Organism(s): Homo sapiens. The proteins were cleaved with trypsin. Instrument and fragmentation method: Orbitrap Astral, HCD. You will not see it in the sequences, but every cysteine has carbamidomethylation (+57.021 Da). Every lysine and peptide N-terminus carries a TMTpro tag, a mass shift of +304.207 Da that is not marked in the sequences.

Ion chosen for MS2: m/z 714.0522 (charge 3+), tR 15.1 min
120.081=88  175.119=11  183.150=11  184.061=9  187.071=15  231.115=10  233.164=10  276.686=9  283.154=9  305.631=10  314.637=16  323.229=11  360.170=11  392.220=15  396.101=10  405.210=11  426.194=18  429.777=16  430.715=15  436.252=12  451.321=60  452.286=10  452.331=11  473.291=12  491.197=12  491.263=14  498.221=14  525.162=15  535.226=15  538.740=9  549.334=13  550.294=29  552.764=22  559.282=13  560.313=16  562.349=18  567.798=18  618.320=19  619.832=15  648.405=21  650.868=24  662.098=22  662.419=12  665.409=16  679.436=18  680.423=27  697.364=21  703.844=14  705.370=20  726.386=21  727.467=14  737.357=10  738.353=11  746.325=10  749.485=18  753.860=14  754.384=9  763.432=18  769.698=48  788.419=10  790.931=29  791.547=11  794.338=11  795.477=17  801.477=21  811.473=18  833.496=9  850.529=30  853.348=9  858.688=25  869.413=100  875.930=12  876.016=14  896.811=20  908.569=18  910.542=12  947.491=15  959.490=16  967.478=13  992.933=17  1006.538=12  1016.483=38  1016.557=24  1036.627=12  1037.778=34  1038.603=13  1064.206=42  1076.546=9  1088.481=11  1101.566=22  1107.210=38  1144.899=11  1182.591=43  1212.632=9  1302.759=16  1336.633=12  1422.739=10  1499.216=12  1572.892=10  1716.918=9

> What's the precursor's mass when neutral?
2139.135 Da = 3 × (m/z − 1.00728).

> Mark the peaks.
451.321 is y1 +K; 680.423 is y3 +TQ; 811.473 is y4 +M; 910.542 is y5 +V; 436.252 is b1 +M; 550.294 is b2 +N; 697.364 is b3 +F; 754.384 is b4 +G; 869.413 is b5 +D; 1016.483 is b6 +F; 562.349 is y2-17; 662.419 is y3-18; 737.357 is b4-17; 726.386 is a4; 120.081 is imm F

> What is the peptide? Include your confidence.
MNFGDFLTVMTQK
Confidence in the match: confident
Lower-ranked matches: none